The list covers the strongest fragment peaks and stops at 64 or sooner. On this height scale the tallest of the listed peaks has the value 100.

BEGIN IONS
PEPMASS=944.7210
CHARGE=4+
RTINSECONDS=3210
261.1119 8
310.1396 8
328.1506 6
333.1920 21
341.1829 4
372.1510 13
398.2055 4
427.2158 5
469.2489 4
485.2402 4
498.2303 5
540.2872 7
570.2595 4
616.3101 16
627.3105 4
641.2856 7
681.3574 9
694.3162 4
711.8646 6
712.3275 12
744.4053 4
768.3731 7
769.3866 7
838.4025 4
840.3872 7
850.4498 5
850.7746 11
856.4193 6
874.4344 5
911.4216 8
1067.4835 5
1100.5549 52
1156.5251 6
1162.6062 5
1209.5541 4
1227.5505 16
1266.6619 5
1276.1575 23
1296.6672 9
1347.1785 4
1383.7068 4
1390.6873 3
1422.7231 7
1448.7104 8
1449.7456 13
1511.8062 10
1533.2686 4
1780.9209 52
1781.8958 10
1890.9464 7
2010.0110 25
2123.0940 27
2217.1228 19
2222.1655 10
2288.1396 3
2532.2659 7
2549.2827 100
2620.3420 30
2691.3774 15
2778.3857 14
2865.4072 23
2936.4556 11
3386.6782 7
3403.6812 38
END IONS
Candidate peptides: {"GGEQPTAAGAASSAAPETVITQPGDKSPVPQMKPADWK": 0.99}
Modified residues: none | Calculated monoisotopic mass: 3774.8523 Da | Matched intensity: 72% | From protein: phosphatidylinositol-3,4,5-trisphosphate 3-phosphatase (SMACR_00773, A0A8S9A2H1) | Protein positions: 629-666 | Taxon: Sordaria macrospora | Neutral mass: 3774.855 Da | Stretches of unproven order: G1-Q4, P5-T6, G9-A10, P16-T18, T21-Q22, P23-D25, P28-V29, P30-M32, P34-D36, W37-K38
Annotated peaks:
ion	m/z
int. PET-H2O	310.1396
int. PET	328.1506
y2	333.1920
int. PTAA	341.1829
b4	372.1510
int. QPTA	398.2055
int. PETV	427.2158
b6	570.2595
y5	616.3101
b7	641.2856
b8-H2O	694.3162
b8	712.3275
y6	744.4053
b10	840.3872
y23^3	850.4498
b11	911.4216
b13-H2O	1067.4835
y9	1100.5549
b14	1156.5251
b15-H2O	1209.5541
b15	1227.5505
y23-NH3^2	1266.6619
y11	1296.6672
y12	1383.7068
y13	1511.8062
y16	1780.9209
y17-H2O	1890.9464
y18	2010.0110
y19	2123.0940
y20	2222.1655
y23-NH3	2532.2659
y23	2549.2827
y24	2620.3420
y25	2691.3774
y26	2778.3857
y27	2865.4072
y28	2936.4556
y34-H2O	3386.6782

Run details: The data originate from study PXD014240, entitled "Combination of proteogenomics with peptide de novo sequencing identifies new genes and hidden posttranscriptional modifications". The sample is from Sordaria macrospora. Sample details: strain: R19027 (wild type); genotype: wild type; genome: PRJNA391581; material: mycelium; time: 7 days; medium: BMM liquid medium; method: trypsin digestion, pH 8. Proteolytic enzyme: trypsin.